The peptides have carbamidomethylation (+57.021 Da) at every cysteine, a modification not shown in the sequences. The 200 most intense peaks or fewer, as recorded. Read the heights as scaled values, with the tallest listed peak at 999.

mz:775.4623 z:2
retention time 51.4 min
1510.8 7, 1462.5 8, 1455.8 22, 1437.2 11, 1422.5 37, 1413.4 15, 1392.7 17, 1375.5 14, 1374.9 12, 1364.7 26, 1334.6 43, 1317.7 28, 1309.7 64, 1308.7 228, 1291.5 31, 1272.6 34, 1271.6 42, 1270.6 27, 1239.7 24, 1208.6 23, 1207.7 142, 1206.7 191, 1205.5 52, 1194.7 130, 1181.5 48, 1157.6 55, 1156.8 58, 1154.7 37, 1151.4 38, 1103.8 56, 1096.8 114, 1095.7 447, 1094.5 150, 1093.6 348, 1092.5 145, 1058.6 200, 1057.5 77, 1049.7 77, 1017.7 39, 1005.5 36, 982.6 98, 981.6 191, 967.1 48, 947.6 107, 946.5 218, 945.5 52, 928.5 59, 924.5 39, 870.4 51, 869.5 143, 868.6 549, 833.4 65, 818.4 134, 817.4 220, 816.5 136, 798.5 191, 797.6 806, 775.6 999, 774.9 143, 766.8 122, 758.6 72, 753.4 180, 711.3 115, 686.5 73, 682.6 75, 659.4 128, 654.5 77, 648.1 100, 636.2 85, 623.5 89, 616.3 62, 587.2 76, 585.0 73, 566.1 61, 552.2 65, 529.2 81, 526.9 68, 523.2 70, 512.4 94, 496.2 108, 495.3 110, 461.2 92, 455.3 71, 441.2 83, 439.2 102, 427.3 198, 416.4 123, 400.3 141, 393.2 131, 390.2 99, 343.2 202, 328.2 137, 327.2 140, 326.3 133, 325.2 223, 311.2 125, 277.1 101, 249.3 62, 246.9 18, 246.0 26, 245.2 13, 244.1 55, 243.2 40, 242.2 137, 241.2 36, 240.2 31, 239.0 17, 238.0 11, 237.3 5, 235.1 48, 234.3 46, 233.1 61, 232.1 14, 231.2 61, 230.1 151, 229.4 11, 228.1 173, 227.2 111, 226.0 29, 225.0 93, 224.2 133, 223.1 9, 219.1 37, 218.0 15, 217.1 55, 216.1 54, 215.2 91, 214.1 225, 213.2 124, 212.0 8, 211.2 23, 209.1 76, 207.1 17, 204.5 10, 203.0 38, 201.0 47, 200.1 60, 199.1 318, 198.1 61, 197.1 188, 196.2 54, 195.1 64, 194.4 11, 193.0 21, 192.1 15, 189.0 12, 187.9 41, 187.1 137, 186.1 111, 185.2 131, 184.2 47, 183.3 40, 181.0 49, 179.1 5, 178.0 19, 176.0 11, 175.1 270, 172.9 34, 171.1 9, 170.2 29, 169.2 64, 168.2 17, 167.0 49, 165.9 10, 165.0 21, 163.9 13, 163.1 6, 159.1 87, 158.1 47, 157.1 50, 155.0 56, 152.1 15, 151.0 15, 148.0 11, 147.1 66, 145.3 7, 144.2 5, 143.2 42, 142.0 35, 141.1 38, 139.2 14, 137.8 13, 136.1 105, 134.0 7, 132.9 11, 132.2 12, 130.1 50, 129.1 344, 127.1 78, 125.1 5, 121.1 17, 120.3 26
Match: KINVNLAPLAAAQAR
Reliability: very high, 99%
PTMs: none
Calculated mass: 1548.9100 Da
Explained intensity: 30%
Protein match: 4-hydroxy-tetrahydrodipicolinate synthase (dapA, I7G0H6)
Protein's organism: Mycolicibacterium smegmatis
Peak annotations:
y1 175.1
y2 246.0
y6 587.2
y8 797.6
y9 868.6
y10 981.6
y11 1095.7
y12 1194.7
y13 1308.7
b2 242.2
b4 455.3
b6 682.6
b7 753.4
y1-H2O 157.1
y2-H2O 228.1
b2-H2O 224.2
b8-NH3 833.4
b9-NH3 946.5
b10-NH3 1017.7
a2 214.1
y4-H2O or a4 427.3
y8 13C 798.5
y9 13C 869.5
b9-NH3 13C 947.6
y10 13C 982.6
y11 13C 1096.8
y13 13C 1309.7

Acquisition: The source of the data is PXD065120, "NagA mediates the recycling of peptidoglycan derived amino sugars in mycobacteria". The sample derives from Mycolicibacterium smegmatis. Conditions of this sample: material: whole cells; medium: Middlebrook 7H9; time: mid-exponential phase (OD600 0.8); genotype: nagA deletion mutant. The proteins were cleaved with trypsin. Analysis was carried out on Orbitrap Fusion. Low-resolution MS/MS; allow 0.5 m/z on fragment masses.